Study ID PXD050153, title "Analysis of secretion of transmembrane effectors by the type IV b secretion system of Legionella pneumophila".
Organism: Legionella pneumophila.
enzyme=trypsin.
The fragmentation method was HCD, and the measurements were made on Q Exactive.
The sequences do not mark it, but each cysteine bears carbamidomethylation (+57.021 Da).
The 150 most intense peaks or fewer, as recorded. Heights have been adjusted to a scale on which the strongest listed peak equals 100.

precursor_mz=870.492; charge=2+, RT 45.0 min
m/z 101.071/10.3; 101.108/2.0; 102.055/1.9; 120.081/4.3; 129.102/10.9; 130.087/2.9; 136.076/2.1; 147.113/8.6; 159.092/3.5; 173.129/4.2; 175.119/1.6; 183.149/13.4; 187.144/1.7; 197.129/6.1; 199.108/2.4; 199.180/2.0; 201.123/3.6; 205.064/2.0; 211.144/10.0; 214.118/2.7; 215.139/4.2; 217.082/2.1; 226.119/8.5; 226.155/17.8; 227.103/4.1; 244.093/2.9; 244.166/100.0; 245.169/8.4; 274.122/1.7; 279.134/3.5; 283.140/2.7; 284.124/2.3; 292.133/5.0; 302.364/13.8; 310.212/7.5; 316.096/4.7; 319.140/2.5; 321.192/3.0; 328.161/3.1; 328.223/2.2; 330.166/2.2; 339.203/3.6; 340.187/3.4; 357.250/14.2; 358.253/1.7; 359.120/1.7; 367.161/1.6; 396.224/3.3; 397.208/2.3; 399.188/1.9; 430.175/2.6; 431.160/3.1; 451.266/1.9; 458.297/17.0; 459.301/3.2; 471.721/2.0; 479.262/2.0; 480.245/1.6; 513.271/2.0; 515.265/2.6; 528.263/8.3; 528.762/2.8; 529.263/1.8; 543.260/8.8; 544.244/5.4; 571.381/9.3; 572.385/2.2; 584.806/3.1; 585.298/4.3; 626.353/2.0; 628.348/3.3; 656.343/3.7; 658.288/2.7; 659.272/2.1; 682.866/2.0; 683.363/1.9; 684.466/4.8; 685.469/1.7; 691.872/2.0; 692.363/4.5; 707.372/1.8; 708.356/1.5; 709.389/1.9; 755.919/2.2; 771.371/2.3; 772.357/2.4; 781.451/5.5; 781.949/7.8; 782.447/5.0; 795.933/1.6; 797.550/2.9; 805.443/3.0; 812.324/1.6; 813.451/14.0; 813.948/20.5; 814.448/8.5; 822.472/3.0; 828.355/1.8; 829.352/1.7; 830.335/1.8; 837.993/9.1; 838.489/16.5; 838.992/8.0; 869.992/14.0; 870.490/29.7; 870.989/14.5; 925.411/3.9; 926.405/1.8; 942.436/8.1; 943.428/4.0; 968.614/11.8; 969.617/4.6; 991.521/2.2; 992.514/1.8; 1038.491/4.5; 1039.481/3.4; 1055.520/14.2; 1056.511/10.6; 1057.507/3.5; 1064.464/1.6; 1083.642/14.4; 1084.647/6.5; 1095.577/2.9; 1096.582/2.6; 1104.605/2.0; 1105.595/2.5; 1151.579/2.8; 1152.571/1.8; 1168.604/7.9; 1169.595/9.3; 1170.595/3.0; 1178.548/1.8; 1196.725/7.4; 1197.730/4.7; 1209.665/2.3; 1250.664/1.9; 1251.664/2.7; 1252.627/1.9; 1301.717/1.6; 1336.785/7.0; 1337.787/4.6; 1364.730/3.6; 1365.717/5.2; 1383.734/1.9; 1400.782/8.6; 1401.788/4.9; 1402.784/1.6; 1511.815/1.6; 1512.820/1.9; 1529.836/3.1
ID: LPQGM[+15.9949]IDGNLLITLPK with an M+1 precursor
Conf.: very likely, 90%
Alternatives: none
Mods: oxidation on M5; Calculated monoisotopic mass: 1737.9699 Da; Share of listed intensity explained: 73%; Observed mass: 1738.969 Da (M+1 peak); Order not shown by the fragments: G8-N9
Peak annotations: Imm-Q (101.071); Imm-K (101.108); y1-18 (129.102); y1-17 (130.087); y1 (147.113); a2 (183.149); IT-28 internal (187.144); IT-18 internal (197.129); GM[+15.9949] internal (205.064); b2 (211.144); IT internal (215.139); PQ internal (226.119); y2-18 (226.155); y2 (244.166); y2 13C (245.169); PQG internal (283.140); LIT-18 internal (310.212); b3-18 (321.192); LIT internal (328.223); b3 (339.203); y3 (357.250); y3 13C (358.253); b4 (396.224); PQGM[+15.9949] internal (430.175); y4 (458.297); y4 13C (459.301); b5-64 (479.262); a5 (515.265); b5 (543.260); y5 (571.381); y5 13C (572.385); a6 (628.348); b6 (656.343); PQGM[+15.9949]ID internal (658.288); y6 (684.466); y6 13C (685.469); b7-64 (707.372); y14-18^2 (755.919); b7 (771.371); y15-64^2 (781.451); y15-64^2 13C (781.949); y15-64^2 13C2 (782.447); y7 (797.550); y15^2 (813.451); y15^2 13C (813.948); y15^2 13C2 (814.448); prec-64^2 (837.993); prec-64^2 13C (838.489); prec-64^2 13C2 (838.992); prec^2 (869.992); prec^2 13C (870.490); prec^2 13C2 (870.989); b9-17 (925.411); b9 (942.436); y9 (968.614); y9 13C (969.617); b10-64 (991.521); b10-17 (1038.491); b10 (1055.520); y10 (1083.642); y10 13C (1084.647); b11-64 (1104.605); b11-17 (1151.579); b11 (1168.604); y11 (1196.725); y11 13C (1197.730); y13-64 (1336.785); y13-64 13C (1337.787); b13-18 (1364.730); b13-17 (1365.717); y13 (1400.782); y13 13C (1401.788); y13 13C2 (1402.784); y14-17 (1511.815); y14-17 13C (1512.820)